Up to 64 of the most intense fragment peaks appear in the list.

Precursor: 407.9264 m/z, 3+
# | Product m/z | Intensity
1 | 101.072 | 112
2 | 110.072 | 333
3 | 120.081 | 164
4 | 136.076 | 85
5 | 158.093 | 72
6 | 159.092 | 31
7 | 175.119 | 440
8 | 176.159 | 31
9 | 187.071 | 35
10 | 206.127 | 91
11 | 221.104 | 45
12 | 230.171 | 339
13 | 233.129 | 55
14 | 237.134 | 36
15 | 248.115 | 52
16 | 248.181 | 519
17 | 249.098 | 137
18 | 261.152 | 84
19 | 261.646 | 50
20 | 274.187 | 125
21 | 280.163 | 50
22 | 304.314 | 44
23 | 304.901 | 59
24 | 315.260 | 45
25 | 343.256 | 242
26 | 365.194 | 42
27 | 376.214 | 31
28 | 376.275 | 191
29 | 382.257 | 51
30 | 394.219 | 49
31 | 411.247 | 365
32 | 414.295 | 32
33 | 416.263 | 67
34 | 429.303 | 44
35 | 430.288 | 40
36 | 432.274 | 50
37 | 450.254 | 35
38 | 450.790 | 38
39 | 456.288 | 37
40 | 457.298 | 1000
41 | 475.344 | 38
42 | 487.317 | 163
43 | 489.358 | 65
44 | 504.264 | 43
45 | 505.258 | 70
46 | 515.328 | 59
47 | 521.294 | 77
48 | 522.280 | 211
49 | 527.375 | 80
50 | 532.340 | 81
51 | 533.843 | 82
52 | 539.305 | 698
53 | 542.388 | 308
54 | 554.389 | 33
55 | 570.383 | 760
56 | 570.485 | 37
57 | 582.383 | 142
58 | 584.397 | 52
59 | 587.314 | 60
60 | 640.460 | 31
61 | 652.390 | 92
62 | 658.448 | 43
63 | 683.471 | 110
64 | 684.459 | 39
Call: [TMT6plex]-LNLIQHVR (prob. 0.99)
Mods: a TMT 6/10/11-plex tag on the N-terminus; Elemental formula: C52[13C]4H97N16[15N]O13; Precursor error: +1.4 ppm; Share of listed intensity explained: 65%; Precursor neutral mass: 1220.757 Da
Labelled peaks:
* 175.12 = y1
* 274.19 = y2
* 411.25 = y3
* 206.13 = y3^2
* 539.31 = y4
* 652.39 = y5
* 343.26 = b1
* 457.30 = b2
* 570.38 = b3
* 683.47 = b4
* 158.09 = y1-17
* 394.22 = y3-17
* 521.29 = y4-18
* 522.28 = y4-17
* 261.65 = y4-17^2
* 515.33 = b7-18^2
* 315.26 = a1
* 429.30 = a2
* 542.39 = a3
* 237.13 = int HV
* 365.19 = int QHV
* 101.07 = immonium Q
* 110.07 = immonium H
* 230.17 = tag ion

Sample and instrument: Material from Rattus norvegicus was analysed. Sample details: material: adenohypophysis; multiplexed conditions: negative control and GnRH (gonadorelin) treated. Digested with trypsin. The peptide ions were fragmented by HCD; the mass spectrometer was Q Exactive HF.